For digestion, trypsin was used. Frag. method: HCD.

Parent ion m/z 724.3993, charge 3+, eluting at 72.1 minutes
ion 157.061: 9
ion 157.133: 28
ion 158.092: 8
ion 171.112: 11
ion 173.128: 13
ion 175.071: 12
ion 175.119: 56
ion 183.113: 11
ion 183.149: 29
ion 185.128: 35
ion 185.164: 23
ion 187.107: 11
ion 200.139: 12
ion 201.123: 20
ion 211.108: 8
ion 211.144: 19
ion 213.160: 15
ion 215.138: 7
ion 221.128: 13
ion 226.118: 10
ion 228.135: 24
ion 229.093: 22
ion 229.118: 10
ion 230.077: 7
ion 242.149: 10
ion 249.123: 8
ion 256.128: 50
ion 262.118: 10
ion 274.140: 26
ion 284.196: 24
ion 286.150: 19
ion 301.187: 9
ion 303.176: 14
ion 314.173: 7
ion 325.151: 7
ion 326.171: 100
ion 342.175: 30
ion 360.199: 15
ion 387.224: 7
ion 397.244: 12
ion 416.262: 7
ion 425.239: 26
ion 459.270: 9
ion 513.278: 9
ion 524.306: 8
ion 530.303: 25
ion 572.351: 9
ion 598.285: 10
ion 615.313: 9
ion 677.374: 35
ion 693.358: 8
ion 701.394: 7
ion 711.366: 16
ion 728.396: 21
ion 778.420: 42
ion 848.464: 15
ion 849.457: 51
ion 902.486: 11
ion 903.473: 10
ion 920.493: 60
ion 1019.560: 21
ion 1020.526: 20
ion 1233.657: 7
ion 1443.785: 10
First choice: SSVINNLPLDVVAATFNLQR
ID confidence: 99%
Modified residues: none | Elemental formula: C96H159N27O30 | Calculated monoisotopic mass: 2170.1746 Da | Cleavages seen: 15 of 19 | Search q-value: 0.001 | Neutral mass: 2170.176 Da | Termini: one end was not made by the enzyme
Annotation:
b2-H2O: 157.061
y1-NH3: 158.092
internal VA: 171.112
b2: 175.071
y1: 175.119
internal LP-CO: 183.149
internal VI-CO: 185.164
internal SV: 187.107
internal IN-CO: 200.139
internal LD-CO: 201.123
internal LP: 211.144
internal VI: 213.160
internal TF-CO: 221.128
internal IN: 228.135
internal NN: 229.093
internal LD: 229.118
internal LQ: 242.149
internal TF: 249.123
b3-H2O: 256.128
internal FN: 262.118
b3: 274.140
y2-NH3: 286.150
y2: 303.176
internal DVV: 314.173
internal PLD: 326.171
internal INN: 342.175
b4: 387.224
y3: 416.262
y7(2+): 425.239
y4-NH3: 513.278
internal PLDVV: 524.306
y4: 530.303
b6-NH3: 598.285
b6: 615.313
y5: 677.374
b7-NH3: 711.366
b7: 728.396
y6: 778.420
y7: 849.457
y8-H2O: 902.486
y8-NH3: 903.473
y8: 920.493
y9: 1019.560
y11: 1233.657
y13: 1443.785